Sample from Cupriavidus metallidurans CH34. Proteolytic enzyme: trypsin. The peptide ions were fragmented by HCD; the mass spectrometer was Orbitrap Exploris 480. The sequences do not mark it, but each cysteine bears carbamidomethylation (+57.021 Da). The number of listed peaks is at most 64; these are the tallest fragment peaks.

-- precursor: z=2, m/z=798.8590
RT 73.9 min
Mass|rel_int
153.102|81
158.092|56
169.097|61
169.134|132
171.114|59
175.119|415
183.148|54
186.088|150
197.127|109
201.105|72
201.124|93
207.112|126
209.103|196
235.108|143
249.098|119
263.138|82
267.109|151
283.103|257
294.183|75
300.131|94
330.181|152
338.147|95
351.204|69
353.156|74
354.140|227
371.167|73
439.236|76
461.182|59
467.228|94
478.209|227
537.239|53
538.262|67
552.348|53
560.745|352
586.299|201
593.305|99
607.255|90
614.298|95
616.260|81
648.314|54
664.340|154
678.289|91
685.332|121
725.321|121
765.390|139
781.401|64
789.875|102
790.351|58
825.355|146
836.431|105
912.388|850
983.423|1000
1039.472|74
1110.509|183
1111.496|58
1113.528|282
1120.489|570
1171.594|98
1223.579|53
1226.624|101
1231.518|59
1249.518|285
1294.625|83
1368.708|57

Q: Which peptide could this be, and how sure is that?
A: FSIEHASFAEMGDR (firm, 99%)

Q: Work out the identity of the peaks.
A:
y1+ 175.119
y4+ 478.209
y5+ 607.255
y6+ 678.289
y7+ 825.355
y8+ 912.388
y9+ 983.423
y10+ 1120.489
y10++ 560.745
y11+ 1249.518
y13++ 725.321
b2+ 235.108
b5+ 614.298
b6+ 685.332
y1-NH3+ 158.092
y4-NH3+ 461.182
y11-H2O+ 1231.518
y11-H2O++ 616.260
b3-H2O+ 330.181
a2+ 207.112
a5+ 586.299
p-NH3++ 790.351
internal SI 201.124
internal HA 209.103
internal EH-H2O 249.098
internal EH 267.109
internal EHA 338.147
internal SIEH 467.228